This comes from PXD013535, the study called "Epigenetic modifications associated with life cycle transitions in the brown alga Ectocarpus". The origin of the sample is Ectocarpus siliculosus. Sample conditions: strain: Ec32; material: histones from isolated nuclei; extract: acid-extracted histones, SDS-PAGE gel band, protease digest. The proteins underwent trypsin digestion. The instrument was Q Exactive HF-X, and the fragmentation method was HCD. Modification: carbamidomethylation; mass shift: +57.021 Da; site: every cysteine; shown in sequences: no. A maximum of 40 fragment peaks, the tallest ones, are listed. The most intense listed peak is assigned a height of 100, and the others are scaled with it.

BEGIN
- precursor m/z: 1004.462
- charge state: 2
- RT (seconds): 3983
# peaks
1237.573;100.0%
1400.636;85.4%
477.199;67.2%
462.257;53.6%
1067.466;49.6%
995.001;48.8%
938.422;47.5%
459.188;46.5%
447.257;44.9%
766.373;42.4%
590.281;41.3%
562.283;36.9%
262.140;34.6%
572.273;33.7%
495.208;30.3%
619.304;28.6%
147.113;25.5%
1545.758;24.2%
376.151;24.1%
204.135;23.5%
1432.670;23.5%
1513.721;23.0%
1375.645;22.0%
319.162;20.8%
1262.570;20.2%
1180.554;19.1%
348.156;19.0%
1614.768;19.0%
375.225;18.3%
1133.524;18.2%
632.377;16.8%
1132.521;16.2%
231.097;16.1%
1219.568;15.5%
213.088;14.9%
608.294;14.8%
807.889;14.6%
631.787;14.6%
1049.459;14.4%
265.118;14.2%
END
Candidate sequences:
1. ETYTLYGIEGDFGN[+0.9840]KDGK | 99%
Molecular formula: C89H130N20O33 | Monoisotopic mass: 2006.9109 Da | Intensity explained: 67% | Cleavages seen: 15 of 17 | Taxon: Ectocarpus siliculosus
Assigned peaks:
| m/z | ion |
|---|---|
| 147.113 | y1 |
| 204.135 | y2 |
| 213.088 | b2-H2O |
| 231.097 | b2 |
| 265.118 | int TY |
| 319.162 | y3 |
| 376.151 | b3-H2O |
| 447.257 | y4 |
| 477.199 | b4-H2O |
| 495.208 | b4 |
| 562.283 | y5 |
| 590.281 | b5-H2O |
| 608.294 | b5 |
| 619.304 | y6 |
| 766.373 | y7 |
| 807.889 | y15 2+ |
| 938.422 | y9 |
| 1049.459 | y10-H2O |
| 1067.466 | y10 |
| 1180.554 | y11 |
| 1219.568 | y12-H2O |
| 1237.573 | y12 |
| 1400.636 | y13 |
| 1513.721 | y14 |
| 1614.768 | y15 |